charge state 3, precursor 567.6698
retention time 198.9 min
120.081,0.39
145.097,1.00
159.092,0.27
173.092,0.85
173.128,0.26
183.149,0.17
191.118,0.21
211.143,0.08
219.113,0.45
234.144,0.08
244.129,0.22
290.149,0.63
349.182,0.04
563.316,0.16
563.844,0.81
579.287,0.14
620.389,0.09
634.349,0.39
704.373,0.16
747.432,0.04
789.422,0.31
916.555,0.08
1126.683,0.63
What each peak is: 234.144 = y2; 916.555 = y8; 1126.683 = y10; 563.844 = y10++; 620.389 = y11++; 173.092 = b2; 244.129 = b3; 145.097 = a2; 183.149 = LP-CO internal; 191.118 = AF-CO internal; 211.143 = LP internal; 219.113 = AF internal; 290.149 = AAF internal; 120.081 = imm F
ID: TAAFALPILNKIDVSK (0.90)
Formula: C79H133N19O22 | Calculated monoisotopic mass: 1699.9873 Da | Intensity explained: 76% | Bonds covered: 6 of 15 | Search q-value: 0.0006 | Observed mass: 1699.988 Da

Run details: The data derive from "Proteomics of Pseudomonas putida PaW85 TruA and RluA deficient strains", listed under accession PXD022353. The origin of the sample is Pseudomonas putida KT2440. Conditions of this sample: strain: PaW85 (KT2440 isogenic); material: whole cells; genotype: rluA deletion; medium: M9 glucose + casamino acids; time: mid-log phase. The digesting enzyme was trypsin. Run on LTQ Orbitrap XL.